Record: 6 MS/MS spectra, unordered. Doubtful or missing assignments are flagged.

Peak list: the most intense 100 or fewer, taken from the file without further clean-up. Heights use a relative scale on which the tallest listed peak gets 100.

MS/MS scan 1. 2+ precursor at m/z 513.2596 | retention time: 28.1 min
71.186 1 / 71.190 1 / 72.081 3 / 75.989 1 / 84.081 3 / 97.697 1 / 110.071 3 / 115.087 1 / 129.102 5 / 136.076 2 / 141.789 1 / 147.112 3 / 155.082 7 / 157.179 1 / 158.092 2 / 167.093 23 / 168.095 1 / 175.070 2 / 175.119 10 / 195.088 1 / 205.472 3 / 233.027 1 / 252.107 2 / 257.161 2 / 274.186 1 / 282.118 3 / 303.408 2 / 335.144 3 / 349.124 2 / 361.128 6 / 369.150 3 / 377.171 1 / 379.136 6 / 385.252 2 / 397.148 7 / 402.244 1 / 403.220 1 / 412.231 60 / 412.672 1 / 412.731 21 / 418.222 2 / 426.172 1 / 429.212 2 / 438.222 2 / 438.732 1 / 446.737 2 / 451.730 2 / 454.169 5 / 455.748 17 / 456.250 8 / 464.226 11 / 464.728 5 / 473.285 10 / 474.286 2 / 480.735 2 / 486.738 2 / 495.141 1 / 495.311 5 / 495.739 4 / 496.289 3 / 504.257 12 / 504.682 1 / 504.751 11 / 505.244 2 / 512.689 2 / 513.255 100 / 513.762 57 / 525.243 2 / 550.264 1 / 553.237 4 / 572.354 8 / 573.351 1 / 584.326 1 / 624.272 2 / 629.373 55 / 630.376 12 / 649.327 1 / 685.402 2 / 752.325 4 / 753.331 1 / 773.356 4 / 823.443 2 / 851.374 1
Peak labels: 175.119 is y1, 274.186 is y2, 402.244 is y3, 473.285 is y4, 572.354 is y5, 629.373 is y6, 823.443 is y7, 412.231 is y7++, 455.748 is y8++, 397.148 is b3, 454.169 is b4, 553.237 is b5, 624.272 is b6, 752.325 is b7, 158.092 is y1-NH3, 257.161 is y2-NH3, 446.737 is y8-H2O++, 379.136 is b3-H2O, 175.070 is a2, 369.150 is a3, 426.172 is a4, 525.243 is a5, 504.257 is precursor-H2O++, 504.751 is precursor-NH3++, 252.107 is H[Carbamidomethyl]G internal, 282.118 is SH[Carbamidomethyl] internal, 72.081 is V immonium, 110.071 is H immonium, 412.731 is y7++ isotope, 456.250 is y8++ isotope, 474.286 is y4 isotope, 630.376 is y6 isotope, 753.331 is b7 isotope
Candidate sequences:
1) DSH[Carbamidomethyl]GVAQVR (0.75)
Observed mass: 1024.505 Da

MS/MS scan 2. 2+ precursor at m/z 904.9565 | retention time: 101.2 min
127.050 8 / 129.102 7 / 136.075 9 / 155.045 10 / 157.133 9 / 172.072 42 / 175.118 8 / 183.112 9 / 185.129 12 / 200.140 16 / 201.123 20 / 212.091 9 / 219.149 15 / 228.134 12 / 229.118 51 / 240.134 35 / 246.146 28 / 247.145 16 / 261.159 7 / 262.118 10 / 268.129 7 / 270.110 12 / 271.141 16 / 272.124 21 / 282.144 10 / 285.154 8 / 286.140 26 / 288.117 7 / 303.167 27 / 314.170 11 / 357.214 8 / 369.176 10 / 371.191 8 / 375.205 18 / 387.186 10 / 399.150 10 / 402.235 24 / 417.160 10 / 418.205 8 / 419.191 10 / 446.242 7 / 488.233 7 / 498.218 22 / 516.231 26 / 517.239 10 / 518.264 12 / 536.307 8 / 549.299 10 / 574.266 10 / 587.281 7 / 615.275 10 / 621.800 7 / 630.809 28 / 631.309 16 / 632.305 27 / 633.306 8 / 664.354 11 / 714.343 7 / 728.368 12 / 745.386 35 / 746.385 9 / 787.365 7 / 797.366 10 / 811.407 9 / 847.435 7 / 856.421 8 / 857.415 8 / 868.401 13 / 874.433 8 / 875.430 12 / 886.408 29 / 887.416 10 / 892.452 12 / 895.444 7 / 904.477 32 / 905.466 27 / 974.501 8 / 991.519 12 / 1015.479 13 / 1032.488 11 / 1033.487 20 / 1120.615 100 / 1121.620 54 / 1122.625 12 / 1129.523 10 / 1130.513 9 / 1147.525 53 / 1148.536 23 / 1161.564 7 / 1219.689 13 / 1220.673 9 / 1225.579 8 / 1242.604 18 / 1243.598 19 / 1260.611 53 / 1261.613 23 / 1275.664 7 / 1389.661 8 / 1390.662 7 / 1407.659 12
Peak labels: 246.146 is y2, 303.167 is y3, 402.235 is y4, 549.299 is y5, 229.118 is b2, 286.140 is b3, 387.186 is b4, 516.231 is b5, 886.408 is b9, 1033.487 is b10, 1147.525 is b11, 1260.611 is b12, 1407.659 is b13, 228.134 is y2-H2O, 285.154 is y3-H2O, 1275.664 is y12-H2O, 268.129 is b3-H2O, 369.176 is b4-H2O, 498.218 is b5-H2O, 797.366 is b8-H2O, 868.401 is b9-H2O, 1015.479 is b10-H2O, 1129.523 is b11-H2O, 1242.604 is b12-H2O, 1243.598 is b12-NH3, 1389.661 is b13-H2O, 201.123 is a2, 488.233 is a5, 270.110 is EGT-H2O internal, 271.141 is VGN internal, 288.117 is EGT internal, 371.191 is PTTA internal, 375.205 is FNL internal, 417.160 is EGTE internal, 418.205 is FVGN internal, 446.242 is AFNL internal, 518.264 is PTTAF internal, 632.305 is PTTAFN internal, 517.239 is b5 isotope, 633.306 is PTTAFN internal isotope, 887.416 is b9 isotope, 1148.536 is b11 isotope, 1261.613 is b12 isotope, 1390.662 is b13-H2O isotope
Candidate sequences:
1) VEGTEPTTAFNLFVGNL (0.99)
Mods: none | Matched intensity: 48% | Species: Homo sapiens | Observed mass: 1807.898 Da

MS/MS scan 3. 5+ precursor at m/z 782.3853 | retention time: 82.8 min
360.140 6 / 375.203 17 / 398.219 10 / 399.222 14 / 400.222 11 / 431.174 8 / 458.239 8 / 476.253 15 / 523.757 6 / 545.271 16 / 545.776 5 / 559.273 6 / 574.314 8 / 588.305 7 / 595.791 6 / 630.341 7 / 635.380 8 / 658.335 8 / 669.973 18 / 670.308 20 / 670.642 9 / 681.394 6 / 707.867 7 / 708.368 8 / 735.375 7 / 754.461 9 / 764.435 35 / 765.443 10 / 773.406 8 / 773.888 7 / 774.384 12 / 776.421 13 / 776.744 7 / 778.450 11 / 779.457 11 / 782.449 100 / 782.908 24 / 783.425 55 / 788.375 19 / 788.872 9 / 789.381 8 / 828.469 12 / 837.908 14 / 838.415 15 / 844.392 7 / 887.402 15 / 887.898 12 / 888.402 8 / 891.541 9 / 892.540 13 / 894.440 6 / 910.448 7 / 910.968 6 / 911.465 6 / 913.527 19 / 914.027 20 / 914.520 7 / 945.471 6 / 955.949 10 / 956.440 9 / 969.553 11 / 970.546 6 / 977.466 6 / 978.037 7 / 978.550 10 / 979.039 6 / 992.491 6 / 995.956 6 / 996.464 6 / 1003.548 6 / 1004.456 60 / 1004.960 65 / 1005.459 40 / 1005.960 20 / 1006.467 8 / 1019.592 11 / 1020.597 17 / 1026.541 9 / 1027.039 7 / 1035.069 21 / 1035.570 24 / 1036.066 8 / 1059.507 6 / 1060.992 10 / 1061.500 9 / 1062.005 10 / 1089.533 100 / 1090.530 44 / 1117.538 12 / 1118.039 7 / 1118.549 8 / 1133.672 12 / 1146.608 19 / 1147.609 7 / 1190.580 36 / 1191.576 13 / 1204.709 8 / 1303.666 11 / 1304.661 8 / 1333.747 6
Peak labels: no ion series assigned
Candidate sequences: unassigned
Observed mass: 3906.890 Da

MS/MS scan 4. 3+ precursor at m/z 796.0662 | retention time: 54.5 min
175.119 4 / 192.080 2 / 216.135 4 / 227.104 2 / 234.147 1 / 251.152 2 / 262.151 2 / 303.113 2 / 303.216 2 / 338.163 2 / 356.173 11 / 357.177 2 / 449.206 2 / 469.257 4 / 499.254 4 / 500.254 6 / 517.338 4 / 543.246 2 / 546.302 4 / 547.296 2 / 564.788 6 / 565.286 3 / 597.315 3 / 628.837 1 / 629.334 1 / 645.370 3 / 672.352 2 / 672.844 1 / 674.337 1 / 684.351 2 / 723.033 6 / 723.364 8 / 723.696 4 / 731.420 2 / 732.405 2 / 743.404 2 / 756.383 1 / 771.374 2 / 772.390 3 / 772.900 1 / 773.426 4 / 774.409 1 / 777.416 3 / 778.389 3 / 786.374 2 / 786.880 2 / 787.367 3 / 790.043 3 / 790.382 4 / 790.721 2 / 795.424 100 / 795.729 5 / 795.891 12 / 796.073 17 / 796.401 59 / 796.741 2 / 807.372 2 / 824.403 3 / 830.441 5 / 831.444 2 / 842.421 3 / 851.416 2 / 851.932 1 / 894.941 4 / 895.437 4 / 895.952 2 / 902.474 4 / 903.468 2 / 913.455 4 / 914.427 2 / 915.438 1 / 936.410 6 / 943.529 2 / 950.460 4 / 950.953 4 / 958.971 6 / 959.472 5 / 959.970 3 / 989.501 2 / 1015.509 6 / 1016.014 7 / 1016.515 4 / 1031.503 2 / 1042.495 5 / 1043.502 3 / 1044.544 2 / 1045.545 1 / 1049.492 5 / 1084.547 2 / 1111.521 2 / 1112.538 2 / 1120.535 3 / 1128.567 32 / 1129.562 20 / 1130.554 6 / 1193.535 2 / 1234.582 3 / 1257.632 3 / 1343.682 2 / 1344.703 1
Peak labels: 175.119 is y1, 546.302 is y5, 645.370 is y6, 773.426 is y7, 902.474 is y8, 1031.503 is y9, 1128.567 is y10, 564.788 is y10++, 628.837 is y11++, 1343.682 is y12, 672.352 is y12++, 772.390 is y14++, 851.416 is y16++, 894.941 is y17++, 958.971 is y18++, 1015.509 is y19++, 723.033 is y20+++, 356.173 is b3, 469.257 is b4, 597.315 is b5, 684.351 is b6, 771.374 is b7, 842.421 is b8, 913.455 is b9, 1042.495 is b10, 1257.632 is b12, 950.460 is y18-NH3++, 338.163 is b3-H2O, 824.403 is b8-H2O, 1111.521 is b11-H2O, 790.043 is precursor-NH3+++, 795.729 is precursor+++, 216.135 is SK internal, 227.104 is PE internal, 251.152 is HL internal, 357.177 is EQV internal, 565.286 is y10++ isotope, 629.334 is y11++ isotope, 723.364 is y20+++ isotope, 723.696 is y20+++ 2nd isotope, 790.382 is precursor-NH3+++ isotope, 790.721 is precursor-NH3+++ 2nd isotope, 895.437 is y17++ isotope, 959.472 is y18++ isotope, 959.970 is y18++ 2nd isotope, 1016.014 is y19++ isotope, 1016.515 is y19++ 2nd isotope, 1043.502 is b10 isotope, 1129.562 is y10 isotope
Candidate sequences:
1) AFHLQSSAAESKPEEQVSGLNR via the M+1 peak (0.99)
Mods: none | Matched intensity: 43% | Species: Homo sapiens | Observed mass: 2385.177 Da (M+1 peak)

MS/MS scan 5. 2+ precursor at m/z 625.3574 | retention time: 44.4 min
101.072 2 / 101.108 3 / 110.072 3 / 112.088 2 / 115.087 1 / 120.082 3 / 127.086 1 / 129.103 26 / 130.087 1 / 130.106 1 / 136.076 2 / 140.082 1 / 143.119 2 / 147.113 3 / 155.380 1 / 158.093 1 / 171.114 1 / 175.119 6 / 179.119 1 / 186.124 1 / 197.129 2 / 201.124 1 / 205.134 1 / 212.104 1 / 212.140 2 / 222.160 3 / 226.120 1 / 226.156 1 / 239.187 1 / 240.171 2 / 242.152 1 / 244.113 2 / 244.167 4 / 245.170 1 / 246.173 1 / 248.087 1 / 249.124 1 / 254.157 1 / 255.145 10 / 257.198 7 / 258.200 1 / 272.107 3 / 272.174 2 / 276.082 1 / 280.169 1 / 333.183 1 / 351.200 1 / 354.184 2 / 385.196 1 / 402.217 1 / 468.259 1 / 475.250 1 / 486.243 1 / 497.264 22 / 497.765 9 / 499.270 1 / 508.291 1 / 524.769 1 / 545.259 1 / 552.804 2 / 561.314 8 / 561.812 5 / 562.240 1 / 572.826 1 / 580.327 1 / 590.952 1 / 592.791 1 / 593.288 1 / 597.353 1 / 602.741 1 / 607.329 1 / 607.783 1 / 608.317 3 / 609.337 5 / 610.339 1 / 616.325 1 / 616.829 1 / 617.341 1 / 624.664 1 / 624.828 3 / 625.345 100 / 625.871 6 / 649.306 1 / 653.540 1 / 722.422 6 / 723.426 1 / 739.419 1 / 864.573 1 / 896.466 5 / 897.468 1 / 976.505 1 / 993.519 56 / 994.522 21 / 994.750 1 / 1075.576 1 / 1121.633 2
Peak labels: 175.119 is y1, 508.291 is y4, 609.337 is y5, 722.422 is y6, 896.466 is y7, 993.519 is y8, 497.264 is y8++, 1121.633 is y9, 561.314 is y9++, 257.198 is b2, 158.093 is y1-NH3, 976.505 is y8-NH3, 552.804 is y9-NH3++, 239.187 is b2-H2O, 240.171 is b2-NH3, 101.108 is a1, 143.119 is GL-CO internal, 171.114 is GL internal, 226.156 is KP internal, 244.113 is PC[Propionamide]-CO internal, 272.107 is PC[Propionamide] internal, 486.243 is PC[Propionamide]IT internal, 649.306 is PC[Propionamide]ITY internal, 112.088 is R-NH3 immonium, 136.076 is Y immonium, 258.200 is b2 isotope, 497.765 is y8++ isotope, 561.812 is y9++ isotope, 610.339 is y5 isotope, 723.426 is y6 isotope, 897.468 is y7 isotope, 994.522 is y8 isotope
Candidate sequences:
1) KKPC[Propionamide]ITYGLR (0.90)
Mods: propionamide on C4 | Matched intensity: 46% | Species: Homo sapiens | Observed mass: 1248.700 Da

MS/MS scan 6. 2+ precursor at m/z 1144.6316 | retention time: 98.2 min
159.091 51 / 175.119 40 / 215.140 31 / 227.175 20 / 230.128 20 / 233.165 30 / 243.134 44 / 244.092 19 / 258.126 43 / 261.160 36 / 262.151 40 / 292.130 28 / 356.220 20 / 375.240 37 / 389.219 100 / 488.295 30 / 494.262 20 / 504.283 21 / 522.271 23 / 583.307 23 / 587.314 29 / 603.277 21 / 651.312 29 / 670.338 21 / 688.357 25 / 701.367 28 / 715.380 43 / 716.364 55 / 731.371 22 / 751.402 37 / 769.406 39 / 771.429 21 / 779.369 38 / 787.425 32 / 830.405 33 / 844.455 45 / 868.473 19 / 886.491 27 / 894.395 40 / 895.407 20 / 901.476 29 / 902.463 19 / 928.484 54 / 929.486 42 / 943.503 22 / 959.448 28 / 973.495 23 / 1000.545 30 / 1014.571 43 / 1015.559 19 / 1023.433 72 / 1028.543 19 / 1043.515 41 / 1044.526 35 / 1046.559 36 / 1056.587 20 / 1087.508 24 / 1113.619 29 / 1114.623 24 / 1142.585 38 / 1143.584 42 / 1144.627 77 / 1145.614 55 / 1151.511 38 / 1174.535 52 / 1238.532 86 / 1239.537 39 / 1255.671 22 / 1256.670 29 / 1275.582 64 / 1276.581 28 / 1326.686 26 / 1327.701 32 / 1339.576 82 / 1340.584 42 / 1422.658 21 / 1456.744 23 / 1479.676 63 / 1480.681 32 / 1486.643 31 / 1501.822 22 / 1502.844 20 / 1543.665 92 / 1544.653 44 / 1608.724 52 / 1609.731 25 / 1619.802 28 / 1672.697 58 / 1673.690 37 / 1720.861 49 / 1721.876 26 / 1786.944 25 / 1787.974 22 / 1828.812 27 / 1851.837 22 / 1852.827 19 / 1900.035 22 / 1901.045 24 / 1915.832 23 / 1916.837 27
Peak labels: 389.219 is y3, 844.455 is y7, 1501.822 is y13, 243.134 is b2, 356.220 is b3, 688.357 is b7, 787.425 is b8, 886.491 is b9, 943.503 is b10, 1056.587 is b11, 1786.944 is b17, 1900.035 is b18, 1014.571 is y19-H2O++, 583.307 is b6-H2O, 670.338 is b7-H2O, 769.406 is b8-H2O, 868.473 is b9-H2O, 215.140 is a2, 1144.627 is precursor++, 603.277 is PYVEN internal, 716.364 is PYVENI internal, 159.091 is W immonium, 1901.045 is b18 isotope
Candidate sequences:
1) EIISSASVVGLKPYVENIWAL (0.99)
Mods: none | Matched intensity: 23% | Species: Homo sapiens | Observed mass: 2287.249 Da

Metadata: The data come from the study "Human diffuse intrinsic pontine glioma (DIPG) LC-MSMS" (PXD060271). The origin of the sample is Homo sapiens. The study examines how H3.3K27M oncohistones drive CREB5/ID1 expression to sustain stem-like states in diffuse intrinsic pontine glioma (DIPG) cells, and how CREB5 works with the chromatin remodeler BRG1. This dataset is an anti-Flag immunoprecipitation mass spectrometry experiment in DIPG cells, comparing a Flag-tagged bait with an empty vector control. Experimental condition: material: cells; extract: anti-Flag immunoprecipitation. Digest: trypsin. Data were collected with HCD fragmentation on Q Exactive HF.